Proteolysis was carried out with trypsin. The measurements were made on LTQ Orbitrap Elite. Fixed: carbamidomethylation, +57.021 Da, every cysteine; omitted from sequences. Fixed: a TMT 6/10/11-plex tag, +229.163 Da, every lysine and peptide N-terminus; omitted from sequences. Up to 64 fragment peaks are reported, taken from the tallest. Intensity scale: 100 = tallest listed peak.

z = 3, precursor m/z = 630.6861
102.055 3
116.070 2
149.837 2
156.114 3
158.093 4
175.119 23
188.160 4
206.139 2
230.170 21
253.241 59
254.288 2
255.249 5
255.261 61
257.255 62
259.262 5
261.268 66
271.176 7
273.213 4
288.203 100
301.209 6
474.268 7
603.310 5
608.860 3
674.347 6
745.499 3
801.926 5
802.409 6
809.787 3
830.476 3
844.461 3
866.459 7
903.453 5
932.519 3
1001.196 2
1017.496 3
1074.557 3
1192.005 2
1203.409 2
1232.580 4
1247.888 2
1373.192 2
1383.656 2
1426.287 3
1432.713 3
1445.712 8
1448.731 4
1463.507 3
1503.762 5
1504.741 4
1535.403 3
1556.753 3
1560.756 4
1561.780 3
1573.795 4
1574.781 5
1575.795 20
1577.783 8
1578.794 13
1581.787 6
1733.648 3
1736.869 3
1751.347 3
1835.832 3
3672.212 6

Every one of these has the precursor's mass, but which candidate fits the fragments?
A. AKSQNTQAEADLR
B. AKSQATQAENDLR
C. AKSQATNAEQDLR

Result: A, AKSQNTQAEADLR. Matched b and y ions stand at 13 for A, 7 for B and 7 for C.

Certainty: confident, 99%
Fragment annotation: {"y(2)": 288.20, "y(1)": 175.12, "cleaved tag": 230.17, "y(2)-NH3": 271.18, "y(4)": 474.27, "y(7)": 802.41, "b(1)": 301.21, "y(6)": 674.35, "y(8)": 903.45, "b(11)^2": 801.93, "y(5)": 603.31, "a(1)": 273.21, "y(11)": 1232.58, "y(1)-NH3": 158.09, "b(7)^2": 608.86, "y(9)": 1017.50, "b(3)": 745.50, "immonium E": 102.06}